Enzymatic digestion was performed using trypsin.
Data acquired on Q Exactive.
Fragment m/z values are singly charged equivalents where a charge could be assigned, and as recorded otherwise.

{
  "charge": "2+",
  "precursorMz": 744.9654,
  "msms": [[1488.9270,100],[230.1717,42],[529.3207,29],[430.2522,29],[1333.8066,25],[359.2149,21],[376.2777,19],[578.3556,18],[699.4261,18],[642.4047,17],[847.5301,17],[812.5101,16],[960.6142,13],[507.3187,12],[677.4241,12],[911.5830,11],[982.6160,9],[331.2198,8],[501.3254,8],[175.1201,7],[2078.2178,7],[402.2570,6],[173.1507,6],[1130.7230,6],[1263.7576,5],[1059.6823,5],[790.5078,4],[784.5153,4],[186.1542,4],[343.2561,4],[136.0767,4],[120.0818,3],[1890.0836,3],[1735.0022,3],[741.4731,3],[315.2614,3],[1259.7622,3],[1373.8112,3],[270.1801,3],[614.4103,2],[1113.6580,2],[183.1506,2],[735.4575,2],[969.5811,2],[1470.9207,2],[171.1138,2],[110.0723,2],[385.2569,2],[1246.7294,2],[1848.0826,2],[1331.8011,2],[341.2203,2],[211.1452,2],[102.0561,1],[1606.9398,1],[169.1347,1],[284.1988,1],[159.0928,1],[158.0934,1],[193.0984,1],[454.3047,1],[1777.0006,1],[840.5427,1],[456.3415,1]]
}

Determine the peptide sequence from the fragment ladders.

The precursor ion (m/z 744.9654, charge 2+) has a neutral mass of 1487.916 Da.

We read the y series from the C-terminus, starting from water plus a proton (19.018):
y1 376.2777: +357.2599 = K(+229.16)
y2 507.3187: +131.0410 = M
y3 578.3556: +71.0369 = A
y4 677.4241: +99.0685 = V
y5 790.5078: +113.0837 = L/I
y6 847.5301: +57.0223 = G
y7 960.6142: +113.0841 = L/I
y8 1059.6823: +99.0681 = V
y9 1130.7230: +71.0407 = A
What remains between the final y ion and the whole peptide (MH+)? 358.20 = E with the terminal +229.16

b ladder (N-terminus first), start = proton (1.007):
b1 359.2149: +358.2076 = E with the terminal +229.16
b2 430.2522: +71.0373 = A
b3 529.3207: +99.0685 = V
b4 642.4047: +113.0840 = L/I
b5 699.4261: +57.0214 = G
b6 812.5101: +113.0840 = L/I
b7 911.5830: +99.0729 = V
b8 982.6160: +71.0330 = A
b9 1113.6580: +131.0420 = M
Delta mass, final b ion to full peptide (MH+ minus water): 357.25 = K(+229.16)

The matched sequence, (tmt)-EAVLGLVAMK(tmt), has a theoretical mass of 1487.915 Da. The steps do not tell L from I, so the letters chosen there are not shown by the ladders.

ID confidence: 99%
Assignments: 102.0561 imm E; 171.1138 internal-AV; 230.1717 whole tag; 270.1801 internal-VLG; 284.1988 internal-AVL; 331.2198 a1; 341.2203 internal-AVLG; 359.2149 b1; 376.2777 y1; 402.2570 a2; 430.2522 b2; 501.3254 a3; 507.3187 y2; 529.3207 b3; 578.3556 y3; 614.4103 a4; 642.4047 b4; 677.4241 y4; 699.4261 b5; 784.5153 a6; 790.5078 y5; 812.5101 b6; 847.5301 y6; 911.5830 b7; 960.6142 y7; 982.6160 b8; 1059.6823 y8; 1113.6580 b9; 1130.7230 y9; 1488.9270 precursor